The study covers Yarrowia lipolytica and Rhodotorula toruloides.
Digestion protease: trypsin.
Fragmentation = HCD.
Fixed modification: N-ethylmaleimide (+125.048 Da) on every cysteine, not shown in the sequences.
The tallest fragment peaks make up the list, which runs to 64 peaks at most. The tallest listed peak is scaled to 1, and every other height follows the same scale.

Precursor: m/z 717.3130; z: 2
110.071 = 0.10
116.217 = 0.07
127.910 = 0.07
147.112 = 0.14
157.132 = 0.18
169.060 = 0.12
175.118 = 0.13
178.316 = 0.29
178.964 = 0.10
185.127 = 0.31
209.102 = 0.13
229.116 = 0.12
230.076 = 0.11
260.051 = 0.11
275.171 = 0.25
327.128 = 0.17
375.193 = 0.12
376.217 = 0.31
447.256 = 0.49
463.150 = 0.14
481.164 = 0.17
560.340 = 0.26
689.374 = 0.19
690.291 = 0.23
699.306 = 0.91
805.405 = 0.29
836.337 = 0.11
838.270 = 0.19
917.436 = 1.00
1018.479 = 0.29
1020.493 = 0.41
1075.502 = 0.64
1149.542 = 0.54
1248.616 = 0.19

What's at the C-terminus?
Lysine, i.e. K.

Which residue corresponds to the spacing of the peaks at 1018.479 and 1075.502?
The gap amounts to 57.023; the matching residue is glycine (G) at residue mass 57.021.

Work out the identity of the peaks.
y1 +K 147.112 | y3 +GA 275.171 | y4 +T 376.217 | y5 +A 447.256 | y6 +I 560.340 | y7 +E 689.374 | y8 +C 917.436 | y9 +T 1018.479 | y10 +G 1075.502 | b2-H2O 169.060 | internal IA-CO 157.132 | internal IA 185.127 | internal GGD 230.076

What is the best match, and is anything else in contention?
{"EGGDGTCEIATGAK": "99%"}

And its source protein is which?
Proteophosphoglycan ppg4 (FGENESH: predicted gene_9.208, A0A0K3CP82, Rhodotorula toruloides), residues 403 to 416.

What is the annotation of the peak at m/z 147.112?
The peak at m/z 147.112 is y1: the last residue (K), charge 1+.